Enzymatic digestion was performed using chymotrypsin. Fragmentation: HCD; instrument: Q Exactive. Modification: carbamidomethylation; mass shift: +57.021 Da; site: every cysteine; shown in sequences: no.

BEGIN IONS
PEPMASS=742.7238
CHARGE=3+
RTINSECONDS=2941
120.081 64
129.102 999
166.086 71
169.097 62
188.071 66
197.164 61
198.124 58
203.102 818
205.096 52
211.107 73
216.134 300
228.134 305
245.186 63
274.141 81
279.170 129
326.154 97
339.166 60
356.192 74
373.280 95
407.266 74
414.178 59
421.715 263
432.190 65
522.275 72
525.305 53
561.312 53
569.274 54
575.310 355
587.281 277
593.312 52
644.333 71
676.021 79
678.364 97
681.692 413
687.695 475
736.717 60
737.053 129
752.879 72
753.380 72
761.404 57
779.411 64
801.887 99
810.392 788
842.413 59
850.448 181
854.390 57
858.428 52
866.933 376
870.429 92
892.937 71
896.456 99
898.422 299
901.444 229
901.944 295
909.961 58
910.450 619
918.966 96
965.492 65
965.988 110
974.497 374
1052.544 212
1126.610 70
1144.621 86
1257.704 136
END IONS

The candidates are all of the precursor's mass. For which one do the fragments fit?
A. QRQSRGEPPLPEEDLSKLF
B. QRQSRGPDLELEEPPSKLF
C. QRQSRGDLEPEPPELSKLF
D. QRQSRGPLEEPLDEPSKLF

Answer A: QRQSRGEPPLPEEDLSKLF.

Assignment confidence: 0.99
What each peak is: 810.392 is b14^2+, 910.450 is b16^2+, 866.933 is b15^2+, 974.497 is b17^2+, 575.310 is b10^2+, 901.944 is b16-NH3^2+, 421.715 is b7^2+, 901.444 is b16-H2O^2+, 737.053 is precursor-NH3^3+, 279.170 is y2, 965.988 is b17-NH3^2+, 407.266 is y3, 753.380 is b13^2+ 13C, 752.879 is b13^2+, 166.086 is y1, 965.492 is b17-H2O^2+, 120.081 is Imm-F, 736.717 is precursor-H2O^3+, 858.428 is b15-NH3^2+